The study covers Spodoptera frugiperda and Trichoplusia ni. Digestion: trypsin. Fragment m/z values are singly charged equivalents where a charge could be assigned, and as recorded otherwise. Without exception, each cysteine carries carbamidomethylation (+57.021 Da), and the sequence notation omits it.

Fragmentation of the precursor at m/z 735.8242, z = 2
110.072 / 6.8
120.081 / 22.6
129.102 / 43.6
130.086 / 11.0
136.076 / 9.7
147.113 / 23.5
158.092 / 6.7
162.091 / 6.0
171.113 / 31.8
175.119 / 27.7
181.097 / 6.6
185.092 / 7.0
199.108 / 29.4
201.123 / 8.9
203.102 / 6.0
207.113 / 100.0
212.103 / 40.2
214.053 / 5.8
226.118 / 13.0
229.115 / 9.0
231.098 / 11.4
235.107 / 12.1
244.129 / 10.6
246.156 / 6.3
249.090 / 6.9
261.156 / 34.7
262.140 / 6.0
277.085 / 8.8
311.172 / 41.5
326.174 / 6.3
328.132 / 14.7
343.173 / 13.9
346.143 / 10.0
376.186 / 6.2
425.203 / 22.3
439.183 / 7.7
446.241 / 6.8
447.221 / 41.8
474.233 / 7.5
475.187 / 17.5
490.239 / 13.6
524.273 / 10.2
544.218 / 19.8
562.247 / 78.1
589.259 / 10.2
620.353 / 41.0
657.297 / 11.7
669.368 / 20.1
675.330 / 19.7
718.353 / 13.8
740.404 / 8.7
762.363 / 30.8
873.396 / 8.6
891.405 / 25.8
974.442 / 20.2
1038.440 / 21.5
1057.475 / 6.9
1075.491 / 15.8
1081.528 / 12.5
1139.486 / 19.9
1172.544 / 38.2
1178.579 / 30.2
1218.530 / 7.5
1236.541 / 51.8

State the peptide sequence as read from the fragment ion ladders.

For the precursor at m/z 735.8242 in charge state 2+, the neutral mass is 1469.634 Da.

Starting from water plus a proton (19.018), the y series reads from the C-terminus:
y1 147.113: +128.095 = K
y2 261.156: +114.043 = N
y(n) 447.221: +186.065 = a gap consistent with W, or A + D, or E + G
y(n) 562.247: +115.026 = maybe D
y(n) 675.330: +113.083 = L/I
y(n) 762.363: +87.033 = S
y(n) 891.405: +129.042 = E
y(n) 1038.440: +147.035 = M(+15.99)
y(n) 1139.486: +101.046 = T
y(n) 1236.541: +97.055 = P
Step from the final y ion to the whole peptide (MH+): 234.10 = a gap consistent with A + Y, or F + S, or H + P

So far the sequence reads <gap 234.10>PTM(ox)ESL<gap 115.026><gap 186.065>NK, with masses in place of the unread parts. Each L may be isoleucine.

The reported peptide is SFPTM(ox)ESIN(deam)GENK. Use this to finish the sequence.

- SF: calculated 234.100, observed 234.10
- N(deam): calculated 115.027, observed 115.026
- GE: calculated 186.064, observed 186.065
The whole peptide comes to 1469.634 Da, against 1469.634 measured.

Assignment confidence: 0.99
Assignments: 120.081 Imm-F; 129.102 y1-H2O; 130.086 y1-NH3; 147.113 y1; 171.113 internal PT-CO; 181.097 internal PT-H2O; 199.108 internal PT; 201.123 internal SI; 207.113 a2; 235.107 b2; 244.129 y2-NH3; 249.090 internal TM(ox); 261.156 y2; 277.085 internal M(ox)E; 328.132 internal PTM(ox)-H2O; 346.143 internal PTM(ox); 447.221 y4; 475.187 internal PTM(ox)E; 562.247 y5; 675.330 y6; 762.363 y7; 873.396 y8-H2O; 891.405 y8; 974.442 y9-CH4SO; 1038.440 y9; 1075.491 y10-CH4SO; 1139.486 y10; 1172.544 y11-CH4SO; 1218.530 y11-H2O; 1236.541 y11